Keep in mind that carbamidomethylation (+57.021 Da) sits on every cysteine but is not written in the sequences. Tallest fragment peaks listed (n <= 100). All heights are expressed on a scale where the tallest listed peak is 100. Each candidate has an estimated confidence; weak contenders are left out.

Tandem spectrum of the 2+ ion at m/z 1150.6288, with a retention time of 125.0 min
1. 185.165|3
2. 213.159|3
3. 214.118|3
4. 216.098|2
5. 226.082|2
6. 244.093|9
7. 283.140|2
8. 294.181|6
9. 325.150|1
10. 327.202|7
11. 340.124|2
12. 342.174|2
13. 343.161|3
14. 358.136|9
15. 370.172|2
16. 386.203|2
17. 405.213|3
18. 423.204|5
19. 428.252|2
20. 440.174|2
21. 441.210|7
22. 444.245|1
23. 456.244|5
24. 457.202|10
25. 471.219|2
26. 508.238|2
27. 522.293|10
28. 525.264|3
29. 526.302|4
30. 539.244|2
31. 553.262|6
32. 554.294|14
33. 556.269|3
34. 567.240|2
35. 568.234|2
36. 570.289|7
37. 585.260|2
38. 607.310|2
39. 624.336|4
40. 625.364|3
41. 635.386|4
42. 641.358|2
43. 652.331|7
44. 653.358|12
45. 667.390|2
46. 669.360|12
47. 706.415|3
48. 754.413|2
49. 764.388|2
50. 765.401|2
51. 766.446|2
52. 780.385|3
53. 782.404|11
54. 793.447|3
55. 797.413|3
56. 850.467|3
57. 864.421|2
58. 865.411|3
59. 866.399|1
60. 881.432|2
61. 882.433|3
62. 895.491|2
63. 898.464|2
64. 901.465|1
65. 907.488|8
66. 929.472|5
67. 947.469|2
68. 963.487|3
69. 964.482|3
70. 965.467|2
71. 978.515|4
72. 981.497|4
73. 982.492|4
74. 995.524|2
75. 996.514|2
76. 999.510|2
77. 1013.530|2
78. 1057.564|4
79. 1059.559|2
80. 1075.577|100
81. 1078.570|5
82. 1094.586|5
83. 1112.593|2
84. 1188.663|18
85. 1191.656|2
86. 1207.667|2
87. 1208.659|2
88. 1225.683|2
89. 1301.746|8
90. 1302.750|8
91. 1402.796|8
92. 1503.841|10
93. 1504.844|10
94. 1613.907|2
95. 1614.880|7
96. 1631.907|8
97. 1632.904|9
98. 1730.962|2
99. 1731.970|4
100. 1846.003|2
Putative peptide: LVNENVQTTLIPAGGSAIVEFK
Confidence: 0.99
Molecular formula: C103H170N26O33
Calculated monoisotopic mass: 2299.2424 Da
Share of listed intensity explained: 74%
Backbone bonds with an ion: 17 of 21
Protein match: Copper-containing nitrite reductase (B9G79_06270, A0A1Z3N6X4)
Location: 271-292
Order taken from the database: L1-V2, A17-I18, V19-E20, F21-K22
Peak annotations: 185.165 -> a2, 213.159 -> b2, 214.118 -> int VN, 216.098 -> int GSA, 226.082 -> int NE-H2O, 244.093 -> int NE, 283.140 -> int PAGG, 294.181 -> y2, 325.150 -> int VNE-H2O, 327.202 -> b3, 340.124 -> int NEN-H2O, 342.174 -> int NVQ, 343.161 -> int VNE, 358.136 -> int NEN, 370.172 -> int PAGGS, 405.213 -> y3-H2O, 428.252 -> a4, 441.210 -> int PAGGSA, 444.245 -> int QTTL, 456.244 -> b4, 457.202 -> int VNEN, 471.219 -> int ENVQ, 522.293 -> y4, 553.262 -> b5-NH3, 570.289 -> b5, 641.358 -> a6, 652.331 -> b6-NH3, 669.360 -> b6, 706.415 -> y6, 780.385 -> b7-NH3, 793.447 -> y7, 797.413 -> b7, 850.467 -> y8, 881.432 -> b8-NH3, 898.464 -> b8, 907.488 -> y9, 978.515 -> y10, 981.497 -> b9-H2O, 982.492 -> b9-NH3, 999.510 -> b9, 1057.564 -> y11-H2O, 1075.577 -> y11, 1094.586 -> b10-H2O, 1112.593 -> b10, 1188.663 -> y12, 1207.667 -> b11-H2O, 1208.659 -> b11-NH3, 1225.683 -> b11, 1301.746 -> y13, 1302.750 -> y13 iso1, 1402.796 -> y14, 1503.841 -> y15, 1504.844 -> y15 iso1, 1614.880 -> y16-NH3, 1631.907 -> y16, 1632.904 -> y16 iso1, 1730.962 -> y17, 1731.970 -> y17 iso1

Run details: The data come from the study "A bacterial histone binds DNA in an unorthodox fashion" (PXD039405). Conditions of this sample: organism: Bdellovibrio bacteriovorus; material: cells; extract: whole cell extract; method: Q Exactive, HCD, 120 min gradient. Enzyme used for proteolysis: trypsin. Fragmentation | HCD.